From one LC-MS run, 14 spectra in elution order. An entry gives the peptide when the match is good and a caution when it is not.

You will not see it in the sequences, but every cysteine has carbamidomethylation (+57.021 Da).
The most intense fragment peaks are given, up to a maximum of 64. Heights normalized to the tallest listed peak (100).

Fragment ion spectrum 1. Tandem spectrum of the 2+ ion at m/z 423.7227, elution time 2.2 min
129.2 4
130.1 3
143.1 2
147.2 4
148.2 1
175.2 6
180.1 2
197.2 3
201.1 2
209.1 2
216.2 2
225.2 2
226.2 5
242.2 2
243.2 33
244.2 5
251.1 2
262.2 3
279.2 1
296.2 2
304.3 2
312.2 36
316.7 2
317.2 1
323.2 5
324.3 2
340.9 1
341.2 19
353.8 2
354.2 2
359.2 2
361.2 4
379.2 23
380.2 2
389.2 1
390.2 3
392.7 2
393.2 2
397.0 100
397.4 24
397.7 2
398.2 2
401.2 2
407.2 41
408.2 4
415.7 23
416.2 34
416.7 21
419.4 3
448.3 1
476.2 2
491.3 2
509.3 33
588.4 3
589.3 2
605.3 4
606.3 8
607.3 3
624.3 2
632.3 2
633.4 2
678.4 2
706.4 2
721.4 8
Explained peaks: -
Assignment: no confident match

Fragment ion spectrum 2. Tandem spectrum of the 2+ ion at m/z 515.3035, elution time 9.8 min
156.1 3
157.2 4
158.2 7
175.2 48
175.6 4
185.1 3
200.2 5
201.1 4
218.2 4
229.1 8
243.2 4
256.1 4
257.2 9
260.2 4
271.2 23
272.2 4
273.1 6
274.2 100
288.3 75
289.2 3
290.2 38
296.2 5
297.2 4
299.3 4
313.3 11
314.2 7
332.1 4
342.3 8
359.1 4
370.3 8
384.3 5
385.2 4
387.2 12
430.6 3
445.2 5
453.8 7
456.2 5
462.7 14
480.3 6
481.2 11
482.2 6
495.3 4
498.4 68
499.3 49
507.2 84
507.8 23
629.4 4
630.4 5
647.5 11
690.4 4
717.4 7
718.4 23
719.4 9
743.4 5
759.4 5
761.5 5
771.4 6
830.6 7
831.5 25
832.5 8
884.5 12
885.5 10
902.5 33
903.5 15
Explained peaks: y1-H2O+ = 157.2; y1-NH3+ = 158.2; y1+ = 175.2; b2+ = 200.2; a3+ = 243.2; y5-H2O++ = 257.2; b3+ = 271.2; y2+ = 288.3; a4+ = 342.3; b4+ = 370.3; b5-H2O+ = 481.2; precursor-NH3++ = 507.2; y7+ = 759.4; y8+ = 830.6; y9-NH3+ = 884.5
Assignment: KAAVEAATLR
Assignment confidence: 30%
Alternatives: none found

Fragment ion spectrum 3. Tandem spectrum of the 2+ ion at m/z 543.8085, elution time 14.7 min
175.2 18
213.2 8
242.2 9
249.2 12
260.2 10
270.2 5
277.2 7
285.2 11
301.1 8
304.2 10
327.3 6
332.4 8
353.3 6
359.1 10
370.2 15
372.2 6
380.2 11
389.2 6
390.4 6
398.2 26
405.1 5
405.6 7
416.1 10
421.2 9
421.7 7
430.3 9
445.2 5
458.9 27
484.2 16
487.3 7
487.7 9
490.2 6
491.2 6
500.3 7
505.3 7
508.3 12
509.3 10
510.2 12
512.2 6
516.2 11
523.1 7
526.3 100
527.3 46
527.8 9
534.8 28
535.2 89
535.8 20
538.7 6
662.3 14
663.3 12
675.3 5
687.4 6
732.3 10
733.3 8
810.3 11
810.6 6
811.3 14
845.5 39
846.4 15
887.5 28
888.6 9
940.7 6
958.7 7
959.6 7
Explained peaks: y2-H2O+ = 242.2; y2+ = 260.2; y3+ = 359.1; a4+ = 372.2; y4+ = 430.3; a5+ = 500.3; y9++ = 508.3; b5-H2O+ = 510.2; precursor-H2O++ = 534.8; y6+ = 687.4; b8-NH3+ = 810.3; y8+ = 887.5; y8+ iso1 = 888.6; b9+ = 940.7
Assignment: AKAEQEAVLK
Assignment confidence: 95%
Alternatives: none found
Precursor error: -5.2 ppm
Protein match: GYF domain-containing protein (AB1Y20_018886, A0AB34JR09)

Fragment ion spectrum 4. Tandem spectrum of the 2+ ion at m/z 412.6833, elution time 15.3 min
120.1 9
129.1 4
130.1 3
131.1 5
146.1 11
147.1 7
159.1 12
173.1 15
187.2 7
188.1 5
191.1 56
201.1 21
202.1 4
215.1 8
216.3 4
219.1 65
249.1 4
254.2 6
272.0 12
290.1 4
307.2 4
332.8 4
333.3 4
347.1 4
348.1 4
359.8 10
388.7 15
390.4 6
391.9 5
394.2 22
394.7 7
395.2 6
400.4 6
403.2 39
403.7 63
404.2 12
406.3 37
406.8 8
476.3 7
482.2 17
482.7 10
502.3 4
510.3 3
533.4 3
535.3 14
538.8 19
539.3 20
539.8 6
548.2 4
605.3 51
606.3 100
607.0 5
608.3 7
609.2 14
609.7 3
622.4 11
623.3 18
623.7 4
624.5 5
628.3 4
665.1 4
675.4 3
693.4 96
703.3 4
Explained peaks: y1-H2O+ = 129.1; y1+ = 147.1; a2+ = 191.1; b2-H2O+ = 201.1; b2+ = 219.1; b3-H2O+ = 272.0; y2+ = 307.2; precursor-H2O++ = 403.7; y3+ = 406.3; y4+ = 535.3; y5+ = 606.3; y6-H2O+ = 675.4; y6+ = 693.4
Assignment: MSAEVCK
Assignment confidence: 95%
Alternatives: none found
Precursor error: -5.8 ppm
Protein match: ShKT domain-containing protein (AB1Y20_004588, A0AB34IXB7)

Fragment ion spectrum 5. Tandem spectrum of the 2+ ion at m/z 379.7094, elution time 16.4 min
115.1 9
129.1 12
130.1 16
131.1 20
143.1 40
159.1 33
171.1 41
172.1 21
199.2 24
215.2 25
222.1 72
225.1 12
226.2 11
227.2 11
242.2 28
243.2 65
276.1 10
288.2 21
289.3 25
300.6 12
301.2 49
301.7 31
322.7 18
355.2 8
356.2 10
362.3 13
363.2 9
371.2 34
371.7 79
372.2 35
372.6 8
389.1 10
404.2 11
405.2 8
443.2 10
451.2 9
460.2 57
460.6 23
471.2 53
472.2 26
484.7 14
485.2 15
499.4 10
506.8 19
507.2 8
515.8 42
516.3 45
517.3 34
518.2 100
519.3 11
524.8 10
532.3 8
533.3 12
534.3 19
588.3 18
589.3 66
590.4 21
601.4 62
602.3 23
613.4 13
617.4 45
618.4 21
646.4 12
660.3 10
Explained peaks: -
Assignment: unidentified

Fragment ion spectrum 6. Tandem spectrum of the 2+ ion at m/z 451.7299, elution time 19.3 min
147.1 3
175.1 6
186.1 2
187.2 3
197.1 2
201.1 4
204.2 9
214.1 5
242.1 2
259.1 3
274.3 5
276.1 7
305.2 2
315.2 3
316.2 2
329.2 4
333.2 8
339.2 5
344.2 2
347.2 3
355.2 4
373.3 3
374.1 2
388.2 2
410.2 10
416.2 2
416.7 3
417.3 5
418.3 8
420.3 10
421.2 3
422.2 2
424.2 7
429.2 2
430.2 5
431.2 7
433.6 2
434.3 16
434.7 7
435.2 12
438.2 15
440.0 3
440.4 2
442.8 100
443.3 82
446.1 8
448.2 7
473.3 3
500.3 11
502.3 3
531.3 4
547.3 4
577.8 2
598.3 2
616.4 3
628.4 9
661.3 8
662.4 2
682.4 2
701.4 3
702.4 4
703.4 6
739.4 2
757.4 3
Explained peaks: y1+ = 147.1; y2+ = 204.2; a2+ = 214.1; b2+ = 242.1; y3-H2O+ = 315.2; y3+ = 333.2; b3-NH3+ = 339.2; y4-H2O+ = 430.2; y4-NH3+ = 431.2; b4-NH3+ = 438.2; precursor-H2O++ = 442.8; y4+ = 448.2; y5+ = 547.3; y6+ = 661.3; y6+ iso1 = 662.4; b6-NH3+ = 682.4; b7-NH3+ = 739.4
Assignment: QLNVDEGK
Assignment confidence: 95%
Alternatives: none found
Precursor error: -5.8 ppm
Protein match: Uncharacterized protein (AB1Y20_016686, A0AB34IAK7)

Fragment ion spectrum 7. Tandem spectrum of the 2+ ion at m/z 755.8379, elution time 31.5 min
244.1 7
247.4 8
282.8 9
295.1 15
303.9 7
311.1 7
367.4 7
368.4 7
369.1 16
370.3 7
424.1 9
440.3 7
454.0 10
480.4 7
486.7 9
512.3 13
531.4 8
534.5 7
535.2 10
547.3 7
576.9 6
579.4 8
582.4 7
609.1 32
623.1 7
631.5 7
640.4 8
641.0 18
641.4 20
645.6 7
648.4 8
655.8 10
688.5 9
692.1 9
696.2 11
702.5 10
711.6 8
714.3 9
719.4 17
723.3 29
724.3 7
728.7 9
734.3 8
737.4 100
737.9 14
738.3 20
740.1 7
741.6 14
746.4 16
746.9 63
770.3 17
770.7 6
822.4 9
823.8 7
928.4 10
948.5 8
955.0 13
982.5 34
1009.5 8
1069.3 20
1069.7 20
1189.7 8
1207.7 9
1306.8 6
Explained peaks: a3+ = 244.1; b4-H2O+ = 311.1; y4+ = 512.3; y9++ = 535.2; y5+ = 641.4; y12++ = 655.8; b8-H2O+ = 737.4; precursor-H2O++ = 746.9; y8+ = 982.5; y9+ = 1069.7; b12-H2O+ = 1189.7; b12+ = 1207.7
Assignment: EAAGLSPEDEAHER
Assignment confidence: 80%
Alternatives: none found

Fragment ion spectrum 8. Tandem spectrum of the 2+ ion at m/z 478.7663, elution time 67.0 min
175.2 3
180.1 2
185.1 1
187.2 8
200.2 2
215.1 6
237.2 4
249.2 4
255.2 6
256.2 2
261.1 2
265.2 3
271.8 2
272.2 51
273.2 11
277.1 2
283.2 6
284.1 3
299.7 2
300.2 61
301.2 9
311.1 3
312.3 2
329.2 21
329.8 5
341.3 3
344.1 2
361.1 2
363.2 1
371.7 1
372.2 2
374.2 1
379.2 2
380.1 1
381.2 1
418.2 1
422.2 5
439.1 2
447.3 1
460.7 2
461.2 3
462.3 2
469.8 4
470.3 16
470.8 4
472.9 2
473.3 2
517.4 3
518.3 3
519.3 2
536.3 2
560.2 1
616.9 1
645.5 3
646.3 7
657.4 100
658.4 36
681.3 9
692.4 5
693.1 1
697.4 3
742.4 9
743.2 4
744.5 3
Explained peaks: -
Assignment: no confident match

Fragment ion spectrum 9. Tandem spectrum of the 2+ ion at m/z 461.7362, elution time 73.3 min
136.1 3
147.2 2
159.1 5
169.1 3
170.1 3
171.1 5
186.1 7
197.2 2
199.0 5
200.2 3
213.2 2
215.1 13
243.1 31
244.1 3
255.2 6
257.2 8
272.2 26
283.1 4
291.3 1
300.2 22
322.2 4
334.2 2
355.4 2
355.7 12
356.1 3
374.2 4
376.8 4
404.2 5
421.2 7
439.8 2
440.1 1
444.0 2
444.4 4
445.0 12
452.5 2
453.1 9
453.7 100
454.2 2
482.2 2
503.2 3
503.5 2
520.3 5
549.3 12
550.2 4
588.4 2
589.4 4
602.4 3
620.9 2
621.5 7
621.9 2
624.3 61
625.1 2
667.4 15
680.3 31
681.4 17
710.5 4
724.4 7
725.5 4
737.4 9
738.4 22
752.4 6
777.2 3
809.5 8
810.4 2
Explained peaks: a2+ = 215.1; b2+ = 243.1; b3-H2O+ = 356.1; b3+ = 374.2; precursor-NH3++ = 453.7; y5+ = 549.3; y5+ iso1 = 550.2; y6+ = 680.3; y6+ iso1 = 681.4; y7+ = 809.5; y7+ iso1 = 810.4
Assignment: IEMPSFAK
Assignment confidence: 80%
Alternatives: none found

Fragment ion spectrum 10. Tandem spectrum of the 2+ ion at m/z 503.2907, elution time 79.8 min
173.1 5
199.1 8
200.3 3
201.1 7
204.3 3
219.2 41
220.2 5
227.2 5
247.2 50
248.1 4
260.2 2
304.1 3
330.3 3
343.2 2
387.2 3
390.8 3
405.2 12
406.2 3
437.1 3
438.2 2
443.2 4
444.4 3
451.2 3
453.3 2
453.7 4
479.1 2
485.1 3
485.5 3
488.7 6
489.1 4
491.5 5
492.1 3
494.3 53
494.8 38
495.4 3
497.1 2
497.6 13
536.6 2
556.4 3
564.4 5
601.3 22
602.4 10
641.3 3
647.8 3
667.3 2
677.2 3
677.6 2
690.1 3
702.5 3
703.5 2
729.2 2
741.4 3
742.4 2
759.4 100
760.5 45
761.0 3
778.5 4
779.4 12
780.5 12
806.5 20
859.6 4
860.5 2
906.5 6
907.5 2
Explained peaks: a2+ = 219.2; b2+ = 247.2; y2+ = 260.2; b3+ = 304.1; b4-H2O+ = 387.2; b4+ = 405.2; b4+ iso1 = 406.2; precursor-H2O++ = 494.3; y5+ = 601.3; y5+ iso1 = 602.4; y6+ = 702.5; y7-H2O+ = 741.4; y7+ = 759.4; y7+ iso1 = 760.5; b8+ = 859.6; b8+ iso1 = 860.5; y8+ = 906.5; y8+ iso1 = 907.5
Assignment: VFGTPMIIK
Assignment confidence: 95%
Alternatives: none found
Precursor error: -6.0 ppm
Protein match: Nucleotidyl transferase domain-containing protein (AB1Y20_005057, A0AB34J3K0)

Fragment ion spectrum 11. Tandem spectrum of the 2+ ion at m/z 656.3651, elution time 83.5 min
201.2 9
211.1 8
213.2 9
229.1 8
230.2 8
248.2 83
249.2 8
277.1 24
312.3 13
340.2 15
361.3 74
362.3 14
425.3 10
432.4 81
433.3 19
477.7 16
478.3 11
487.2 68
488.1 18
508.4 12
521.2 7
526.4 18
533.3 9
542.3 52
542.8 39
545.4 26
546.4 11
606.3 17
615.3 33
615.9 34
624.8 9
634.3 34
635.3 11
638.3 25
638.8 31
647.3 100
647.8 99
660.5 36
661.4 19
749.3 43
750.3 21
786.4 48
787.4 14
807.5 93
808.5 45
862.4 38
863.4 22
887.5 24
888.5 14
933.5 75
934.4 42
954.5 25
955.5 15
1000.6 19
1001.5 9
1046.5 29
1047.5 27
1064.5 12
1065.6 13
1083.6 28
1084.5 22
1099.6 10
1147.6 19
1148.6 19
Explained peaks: b2+ = 213.2; b3+ = 312.3; b4+ = 425.3; b5-H2O+ = 508.4; b5+ = 526.4; precursor-H2O++ = 647.3; y6+ = 786.4; y6+ iso1 = 787.4; y7+ = 887.5; y7+ iso1 = 888.5; y8+ = 1000.6; y8+ iso1 = 1001.5; y9+ = 1099.6
Assignment: VLVLTPTSYYR
Assignment confidence: 80%
Alternatives: none found

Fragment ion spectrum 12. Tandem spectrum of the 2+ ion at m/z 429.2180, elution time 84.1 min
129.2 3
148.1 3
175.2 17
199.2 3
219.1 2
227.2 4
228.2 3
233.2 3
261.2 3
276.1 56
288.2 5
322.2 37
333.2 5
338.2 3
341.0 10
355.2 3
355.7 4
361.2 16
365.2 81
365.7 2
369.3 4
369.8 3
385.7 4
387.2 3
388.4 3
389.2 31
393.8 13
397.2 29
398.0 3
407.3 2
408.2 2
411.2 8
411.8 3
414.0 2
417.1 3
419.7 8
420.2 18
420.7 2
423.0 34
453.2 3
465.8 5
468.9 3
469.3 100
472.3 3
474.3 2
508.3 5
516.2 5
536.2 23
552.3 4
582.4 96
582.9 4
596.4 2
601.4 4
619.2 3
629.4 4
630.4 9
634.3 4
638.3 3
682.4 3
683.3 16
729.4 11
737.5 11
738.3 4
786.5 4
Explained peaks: b2+ = 129.2; y1+ = 175.2; b3+ = 276.1; y2+ = 322.2; a4+ = 361.2; y5++ = 365.2; b4+ = 389.2; y6++ = 393.8; precursor-H2O++ = 420.2; y3+ = 469.3; a5+ = 508.3; b5+ = 536.2; y4+ = 582.4; b6+ = 683.3; y5+ = 729.4
Assignment: AGM(+15.99)IFFR
Assignment confidence: 85%
Alternatives: none found
Precursor error: -5.9 ppm
Protein match: Serine hydroxymethyltransferase (AB1Y20_004229, A0AB34J648)

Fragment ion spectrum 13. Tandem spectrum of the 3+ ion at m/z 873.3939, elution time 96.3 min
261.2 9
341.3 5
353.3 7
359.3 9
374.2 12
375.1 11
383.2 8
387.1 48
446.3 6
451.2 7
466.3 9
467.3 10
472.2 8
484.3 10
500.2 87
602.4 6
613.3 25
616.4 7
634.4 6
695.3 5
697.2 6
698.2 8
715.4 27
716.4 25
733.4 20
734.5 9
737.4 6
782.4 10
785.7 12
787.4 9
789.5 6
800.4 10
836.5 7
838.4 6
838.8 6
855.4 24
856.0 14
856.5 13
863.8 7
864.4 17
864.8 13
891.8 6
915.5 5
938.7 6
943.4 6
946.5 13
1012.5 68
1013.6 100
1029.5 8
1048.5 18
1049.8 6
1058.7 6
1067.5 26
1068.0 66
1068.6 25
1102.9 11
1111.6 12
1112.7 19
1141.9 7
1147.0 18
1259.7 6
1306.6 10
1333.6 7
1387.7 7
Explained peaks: y6++ = 353.3; b9++ = 467.3; b14++ = 785.7; b9-H2O+ = 915.5; y17++ = 1013.6; y9+ = 1048.5
Assignment: YATSGLSRPGCWAYPDMLEVGCK
Assignment confidence: 60%
Alternatives: none found

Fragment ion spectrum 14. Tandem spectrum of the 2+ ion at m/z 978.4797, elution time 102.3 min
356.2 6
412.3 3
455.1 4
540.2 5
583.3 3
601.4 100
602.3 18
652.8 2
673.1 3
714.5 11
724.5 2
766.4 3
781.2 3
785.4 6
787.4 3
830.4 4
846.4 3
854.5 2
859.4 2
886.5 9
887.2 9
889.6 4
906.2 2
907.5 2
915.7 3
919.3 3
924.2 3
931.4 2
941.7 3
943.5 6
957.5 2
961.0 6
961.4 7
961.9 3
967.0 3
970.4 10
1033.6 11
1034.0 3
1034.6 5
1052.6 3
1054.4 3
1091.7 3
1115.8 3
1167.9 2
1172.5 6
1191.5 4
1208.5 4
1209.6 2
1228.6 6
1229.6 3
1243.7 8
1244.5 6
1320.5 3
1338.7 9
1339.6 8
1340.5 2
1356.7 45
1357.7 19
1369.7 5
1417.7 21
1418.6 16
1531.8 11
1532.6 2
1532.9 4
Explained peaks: -
Assignment: not identified

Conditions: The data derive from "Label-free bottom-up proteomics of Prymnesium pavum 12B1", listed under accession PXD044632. The material is from Prymnesium parvum. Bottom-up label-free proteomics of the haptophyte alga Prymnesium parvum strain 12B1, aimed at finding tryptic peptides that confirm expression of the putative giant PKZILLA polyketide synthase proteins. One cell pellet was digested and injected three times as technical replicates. Experimental condition: strain: 12B1; material: lyophilized cell pellet; extract: tryptic peptides (urea/SDS lysate). Enzymatic digestion was performed using trypsin. Instrument = Orbitrap Fusion; fragmentation = CID. Expect fragment mass errors of up to 0.5 m/z.